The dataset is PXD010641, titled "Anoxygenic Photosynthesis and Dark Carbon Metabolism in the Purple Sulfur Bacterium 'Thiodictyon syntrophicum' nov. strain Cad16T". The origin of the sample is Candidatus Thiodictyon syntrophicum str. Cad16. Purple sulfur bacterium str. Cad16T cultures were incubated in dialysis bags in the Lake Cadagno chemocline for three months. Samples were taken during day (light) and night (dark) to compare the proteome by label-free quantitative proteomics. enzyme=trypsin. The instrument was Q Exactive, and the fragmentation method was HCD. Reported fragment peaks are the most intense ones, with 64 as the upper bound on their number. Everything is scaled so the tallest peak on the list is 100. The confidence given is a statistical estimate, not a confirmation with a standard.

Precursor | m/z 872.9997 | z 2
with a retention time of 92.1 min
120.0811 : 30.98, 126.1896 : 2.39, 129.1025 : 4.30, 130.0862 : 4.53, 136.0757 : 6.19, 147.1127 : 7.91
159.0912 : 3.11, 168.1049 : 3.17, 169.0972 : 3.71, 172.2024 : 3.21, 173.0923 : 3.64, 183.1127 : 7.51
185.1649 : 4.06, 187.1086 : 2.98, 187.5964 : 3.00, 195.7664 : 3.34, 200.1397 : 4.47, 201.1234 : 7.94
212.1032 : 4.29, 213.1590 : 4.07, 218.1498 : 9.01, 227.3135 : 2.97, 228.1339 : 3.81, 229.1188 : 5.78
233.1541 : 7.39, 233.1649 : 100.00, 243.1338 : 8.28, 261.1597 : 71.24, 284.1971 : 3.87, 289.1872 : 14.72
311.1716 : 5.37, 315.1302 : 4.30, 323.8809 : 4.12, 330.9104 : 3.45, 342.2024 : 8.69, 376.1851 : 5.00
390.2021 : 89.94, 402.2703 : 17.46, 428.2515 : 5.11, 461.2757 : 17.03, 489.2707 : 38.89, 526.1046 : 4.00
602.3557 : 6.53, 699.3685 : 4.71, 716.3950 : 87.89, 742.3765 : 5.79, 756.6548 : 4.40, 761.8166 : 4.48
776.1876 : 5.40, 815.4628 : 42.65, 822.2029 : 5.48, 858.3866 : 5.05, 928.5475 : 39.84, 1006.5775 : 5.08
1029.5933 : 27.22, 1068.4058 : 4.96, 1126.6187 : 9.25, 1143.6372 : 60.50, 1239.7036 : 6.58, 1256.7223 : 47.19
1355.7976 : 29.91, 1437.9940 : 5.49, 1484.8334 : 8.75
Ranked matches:
  FIEVLNTLVGQELAAK - secure
PTMs: none; Calculated mass: 1743.9771 Da; Precursor error: +4.4 ppm; Intensity explained: 87%; Protein's organism: Candidatus Thiodictyon; Measured neutral mass: 1743.985 Da; Residues whose order the peaks leave open: F1-I2, G10-E12
Marked peaks:
120.0811 : 30.98 imm F, 126.1896 : 2.39 n/a, 129.1025 : 4.30 y(1)-H2O, 130.0862 : 4.53 y(1)-NH3, 136.0757 : 6.19 n/a, 147.1127 : 7.91 y(1)
159.0912 : 3.11 n/a, 168.1049 : 3.17 n/a, 169.0972 : 3.71 n/a, 172.2024 : 3.21 n/a, 173.0923 : 3.64 n/a, 183.1127 : 7.51 n/a
185.1649 : 4.06 int(VL-CO), 187.1086 : 2.98 n/a, 187.5964 : 3.00 n/a, 195.7664 : 3.34 n/a, 200.1397 : 4.47 y(2)-H2O, 201.1234 : 7.94 y(2)-NH3
212.1032 : 4.29 n/a, 213.1590 : 4.07 int(VL), 218.1498 : 9.01 y(2), 227.3135 : 2.97 n/a, 228.1339 : 3.81 int(LN), 229.1188 : 5.78 int(EV)
233.1541 : 7.39 n/a, 233.1649 : 100.00 a(2), 243.1338 : 8.28 int(IE), 261.1597 : 71.24 b(2), 284.1971 : 3.87 n/a, 289.1872 : 14.72 y(3)
311.1716 : 5.37 n/a, 315.1302 : 4.30 int(GQE), 323.8809 : 4.12 n/a, 330.9104 : 3.45 n/a, 342.2024 : 8.69 int(IEV), 376.1851 : 5.00 n/a
390.2021 : 89.94 b(3), 402.2703 : 17.46 y(4), 428.2515 : 5.11 int(VLNT), 461.2757 : 17.03 a(4), 489.2707 : 38.89 b(4), 526.1046 : 4.00 n/a
602.3557 : 6.53 b(5), 699.3685 : 4.71 b(6)-NH3, 716.3950 : 87.89 b(6), 742.3765 : 5.79 n/a, 756.6548 : 4.40 n/a, 761.8166 : 4.48 n/a
776.1876 : 5.40 n/a, 815.4628 : 42.65 y(8), 822.2029 : 5.48 n/a, 858.3866 : 5.05 n/a, 928.5475 : 39.84 y(9), 1006.5775 : 5.08 n/a
1029.5933 : 27.22 b(9), 1068.4058 : 4.96 n/a, 1126.6187 : 9.25 y(11)-NH3, 1143.6372 : 60.50 y(11), 1239.7036 : 6.58 y(12)-NH3, 1256.7223 : 47.19 y(12)
1355.7976 : 29.91 y(13), 1437.9940 : 5.49 n/a, 1484.8334 : 8.75 y(14)